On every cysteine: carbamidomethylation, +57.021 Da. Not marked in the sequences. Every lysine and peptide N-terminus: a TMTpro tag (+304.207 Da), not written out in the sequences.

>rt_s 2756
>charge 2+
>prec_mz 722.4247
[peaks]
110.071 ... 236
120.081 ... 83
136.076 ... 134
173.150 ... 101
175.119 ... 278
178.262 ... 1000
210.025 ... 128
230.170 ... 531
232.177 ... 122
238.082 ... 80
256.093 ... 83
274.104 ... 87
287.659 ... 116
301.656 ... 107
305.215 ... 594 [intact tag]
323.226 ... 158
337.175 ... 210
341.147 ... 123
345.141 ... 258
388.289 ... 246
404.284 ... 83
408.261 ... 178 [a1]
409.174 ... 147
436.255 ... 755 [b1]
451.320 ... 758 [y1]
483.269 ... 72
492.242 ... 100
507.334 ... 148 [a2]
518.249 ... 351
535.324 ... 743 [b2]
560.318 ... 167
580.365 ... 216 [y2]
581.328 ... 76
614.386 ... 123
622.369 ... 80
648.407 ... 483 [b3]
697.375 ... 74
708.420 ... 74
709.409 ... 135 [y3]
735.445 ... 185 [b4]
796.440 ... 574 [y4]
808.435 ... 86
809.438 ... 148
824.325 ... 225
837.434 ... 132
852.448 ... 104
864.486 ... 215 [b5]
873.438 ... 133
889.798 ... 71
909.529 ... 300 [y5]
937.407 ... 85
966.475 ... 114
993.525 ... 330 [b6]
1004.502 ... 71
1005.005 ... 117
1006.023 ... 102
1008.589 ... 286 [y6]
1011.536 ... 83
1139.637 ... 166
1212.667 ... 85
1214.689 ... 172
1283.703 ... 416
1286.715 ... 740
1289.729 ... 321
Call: MVISEEK
ID confidence: confident, 99%
Also possible: nothing close
Formula: C51[13C]14H112N10[15N]4O19S | Calculated mass: 1442.8300 Da | Explained intensity: 40% | Bond coverage: 6 of 6 | Source protein: Titin (Ttn, A2ASS6) | Location: 10126-10132 | Organism: Mus musculus | Measured neutral mass: 1442.835 Da | Order not shown by the fragments: none

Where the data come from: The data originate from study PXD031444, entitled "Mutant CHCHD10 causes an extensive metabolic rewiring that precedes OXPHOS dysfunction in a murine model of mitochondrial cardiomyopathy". The sample material stems from Mus musculus. Digestion: trypsin. Peptides were fragmented with HCD and the spectra were recorded on Orbitrap Fusion Lumos.